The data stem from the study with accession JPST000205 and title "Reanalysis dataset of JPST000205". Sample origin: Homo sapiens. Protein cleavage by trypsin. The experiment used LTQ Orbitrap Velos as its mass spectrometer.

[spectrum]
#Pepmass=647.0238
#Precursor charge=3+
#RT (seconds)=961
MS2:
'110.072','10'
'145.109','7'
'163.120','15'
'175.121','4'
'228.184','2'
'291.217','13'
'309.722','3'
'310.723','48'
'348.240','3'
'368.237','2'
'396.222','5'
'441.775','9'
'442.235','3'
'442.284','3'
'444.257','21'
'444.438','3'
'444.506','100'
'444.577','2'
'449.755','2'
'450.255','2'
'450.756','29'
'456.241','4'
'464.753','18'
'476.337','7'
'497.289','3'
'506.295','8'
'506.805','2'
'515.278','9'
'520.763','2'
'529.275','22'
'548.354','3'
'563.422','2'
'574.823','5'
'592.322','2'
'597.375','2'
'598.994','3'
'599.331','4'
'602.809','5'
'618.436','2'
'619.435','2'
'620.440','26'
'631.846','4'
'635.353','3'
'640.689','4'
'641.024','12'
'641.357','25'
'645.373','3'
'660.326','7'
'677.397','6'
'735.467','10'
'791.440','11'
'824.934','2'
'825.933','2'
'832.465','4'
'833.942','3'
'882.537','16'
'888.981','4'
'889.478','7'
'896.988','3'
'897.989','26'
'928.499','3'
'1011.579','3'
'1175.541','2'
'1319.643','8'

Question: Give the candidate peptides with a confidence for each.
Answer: [iTRAQ4plex]-MK[iTRAQ4plex]ENHEFDGK[iTRAQ4plex]K[iTRAQ4plex], confident

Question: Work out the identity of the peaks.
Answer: 110.072: immonium H, 145.109: cleaved tag, 291.217: y1, 310.723: y3++, 368.237: y4++, 396.222: b4++, 441.775: y5++, 442.284: y5++ 13C, 456.241: b5-NH3++, 464.753: b5++, 497.289: y6-H2O++, 506.295: y6++, 506.805: y6++ 13C, 520.763: b6-NH3++, 529.275: b6++, 548.354: b2, 563.422: y2, 574.823: y7++, 592.322: FDGK[iTRAQ4plex] internal, 602.809: b7++, 620.440: y3, 631.846: y8++, 641.024: parent-H2O+++, 641.357: parent-NH3+++, 660.326: b8++, 677.397: b3, 735.467: y4, 791.440: b4, 824.934: b10++, 832.465: y10++, 882.537: y5, 928.499: b5, 1011.579: y6, 1319.643: b8